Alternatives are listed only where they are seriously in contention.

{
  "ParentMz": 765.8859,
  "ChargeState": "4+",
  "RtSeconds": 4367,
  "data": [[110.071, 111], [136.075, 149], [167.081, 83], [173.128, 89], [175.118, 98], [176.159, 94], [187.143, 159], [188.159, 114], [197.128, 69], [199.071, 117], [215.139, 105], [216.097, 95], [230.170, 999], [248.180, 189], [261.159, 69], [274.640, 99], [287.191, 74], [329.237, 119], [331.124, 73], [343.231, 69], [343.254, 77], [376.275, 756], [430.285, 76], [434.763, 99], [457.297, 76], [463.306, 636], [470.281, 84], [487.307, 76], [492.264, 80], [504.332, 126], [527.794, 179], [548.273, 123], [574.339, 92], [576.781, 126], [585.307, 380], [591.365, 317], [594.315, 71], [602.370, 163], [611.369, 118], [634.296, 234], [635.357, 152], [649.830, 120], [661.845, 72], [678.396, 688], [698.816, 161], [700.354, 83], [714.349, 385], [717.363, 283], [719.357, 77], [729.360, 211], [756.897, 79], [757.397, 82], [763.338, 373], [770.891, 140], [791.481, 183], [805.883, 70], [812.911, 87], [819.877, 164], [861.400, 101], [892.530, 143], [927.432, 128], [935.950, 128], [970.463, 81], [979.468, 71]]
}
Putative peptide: [TMT6plex]-VLSRNS[Phospho]ADDEELTNDSLTLSQSK[TMT6plex] (80%); else [TMT6plex]-VLS[Phospho]RNSADDEELTNDSLTLSQSK[TMT6plex] (15%)
Same sequence; the site is what is uncertain.
Protein: PHD finger protein 14 (PHF14, O94880); Precursor neutral mass: 3059.514 Da
Ions assigned under the best match: {"y1": 376.275, "y2": 463.306, "y3": 591.365, "y4": 678.396, "y5": 791.481, "y6": 892.530, "b1": 329.237, "b4(2+)": 343.231, "b8(2+)": 576.781, "b9(2+)": 634.296, "b10(2+)": 698.816, "b11(2+)": 763.338, "b12(2+)": 819.877, "b14(2+)": 927.432, "y3-NH3": 574.339, "b6-H3PO4(2+)": 434.763, "b7-H3PO4(2+)": 470.281, "b8-H3PO4(2+)": 527.794, "b9-H3PO4(2+)": 585.307, "b10-H3PO4(2+)": 649.830, "b11-H3PO4(2+)": 714.349, "b12-H3PO4(2+)": 770.891, "b13-H2O(2+)": 861.400, "b15-H3PO4(2+)": 935.950, "b16-H3PO4(2+)": 979.468, "internal-LT-CO": 187.143, "internal-LT-H2O": 197.128, "internal-LT": 215.139, "internal-TN": 216.097, "internal-TND": 331.124, "cleaved tag": 230.170}

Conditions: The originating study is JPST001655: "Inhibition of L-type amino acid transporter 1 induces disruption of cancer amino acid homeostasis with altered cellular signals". Sample from Homo sapiens. Phosphoproteomics of three human biliary tract cancer cell lines treated briefly with the LAT1 inhibitor JPH203 versus untreated controls. Cells were treated for 15 or 30 minutes to find immediate phosphorylation signaling changes. Conditions of this sample: material: biliary tract cancer cells; strain: KKU-213; time: 30 min; extract: Fe(III)-IMAC phosphopeptide enrichment. Proteins were digested with trypsin. The instrument in this experiment was Q Exactive.